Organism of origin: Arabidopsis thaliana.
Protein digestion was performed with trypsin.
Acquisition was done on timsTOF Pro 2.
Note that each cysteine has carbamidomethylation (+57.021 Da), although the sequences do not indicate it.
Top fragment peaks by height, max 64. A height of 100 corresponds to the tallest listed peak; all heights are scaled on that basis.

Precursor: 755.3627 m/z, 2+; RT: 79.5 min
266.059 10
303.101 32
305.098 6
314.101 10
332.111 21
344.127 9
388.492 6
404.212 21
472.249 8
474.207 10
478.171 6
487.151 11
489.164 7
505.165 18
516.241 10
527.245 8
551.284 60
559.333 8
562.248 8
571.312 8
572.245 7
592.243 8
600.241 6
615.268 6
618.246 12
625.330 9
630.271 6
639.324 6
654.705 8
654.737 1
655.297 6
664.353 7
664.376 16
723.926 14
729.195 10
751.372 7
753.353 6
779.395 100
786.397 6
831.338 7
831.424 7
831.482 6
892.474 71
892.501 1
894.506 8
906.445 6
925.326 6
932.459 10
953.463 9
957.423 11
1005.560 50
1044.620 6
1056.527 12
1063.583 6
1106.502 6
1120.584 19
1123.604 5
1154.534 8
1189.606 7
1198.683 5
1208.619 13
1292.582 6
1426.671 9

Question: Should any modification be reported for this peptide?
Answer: Yes - acetylation on the N-terminus.

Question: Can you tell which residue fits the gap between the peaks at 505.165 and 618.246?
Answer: The spacing comes out at 113.081. That corresponds to leucine or isoleucine (L/I), residue mass 113.084.

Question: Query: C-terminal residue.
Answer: Lysine, symbol K.

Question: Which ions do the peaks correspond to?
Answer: 404.212 = y4, 551.284 = y5, 664.376 = y6, 779.395 = y7, 892.474 = y8, 1005.560 = y9, 1120.584 = y10, 303.101 = b2, 505.165 = b4, 618.246 = b5, 1106.502 = b9, 1292.582 = b11, 1189.606 = y11-18, 487.151 = b4-18, 600.241 = b5-18, 314.101 = int(ESD-18), 332.111 = int(ESD)

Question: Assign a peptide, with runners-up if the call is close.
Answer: [Acetyl]-MESDLIDLFEGAK [0.99]

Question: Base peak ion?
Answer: Peak m/z 779.395 -> y7: the last 7 residues (DLFEGAK), charge 1+.

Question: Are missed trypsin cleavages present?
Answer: No.

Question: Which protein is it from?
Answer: Transcription elongation factor TFIIS (TFIIS, Q9ZVH8), residues 1 to 13 (shared; other genes: 2).